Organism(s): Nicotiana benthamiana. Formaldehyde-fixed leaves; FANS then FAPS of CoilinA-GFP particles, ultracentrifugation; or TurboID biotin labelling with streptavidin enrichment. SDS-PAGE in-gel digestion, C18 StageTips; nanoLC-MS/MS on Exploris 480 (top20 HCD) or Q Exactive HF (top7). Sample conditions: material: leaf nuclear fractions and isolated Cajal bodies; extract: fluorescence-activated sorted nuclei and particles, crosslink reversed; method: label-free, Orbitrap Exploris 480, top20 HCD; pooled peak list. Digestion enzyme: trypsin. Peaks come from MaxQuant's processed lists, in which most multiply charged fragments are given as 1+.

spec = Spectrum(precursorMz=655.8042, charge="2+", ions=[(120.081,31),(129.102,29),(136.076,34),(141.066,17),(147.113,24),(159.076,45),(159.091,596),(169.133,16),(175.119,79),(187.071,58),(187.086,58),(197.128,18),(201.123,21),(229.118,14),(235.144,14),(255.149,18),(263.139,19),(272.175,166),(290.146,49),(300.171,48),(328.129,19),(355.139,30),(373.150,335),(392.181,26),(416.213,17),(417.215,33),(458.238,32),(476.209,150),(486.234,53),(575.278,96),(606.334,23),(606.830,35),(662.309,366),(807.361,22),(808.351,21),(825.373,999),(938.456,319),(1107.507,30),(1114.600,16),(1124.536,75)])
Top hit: GEWIYSVGEDR
Assignment confidence: secure
Calculated mass: 1309.5939 Da; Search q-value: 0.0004; From protein: Suppressor of mec-8 and unc-52 protein homolog 1-like (LOC104220904, A0A1U7VQJ0); Residues: 455-465; Neutral mass: 1309.594 Da
Fragment ions:
mz,ion
136.076,Y immonium
159.076,a2
159.091,W immonium
175.119,y1
187.071,b2
272.175,WI-CO internal
290.146,y2
300.171,WI internal
355.139,b3-H2O
373.150,b3
458.238,a4
476.209,y4
486.234,b4
575.278,y5
662.309,y6
807.361,y7-H2O
808.351,y7-NH3
825.373,y7
938.456,y8
1107.507,y9-NH3
1124.536,y9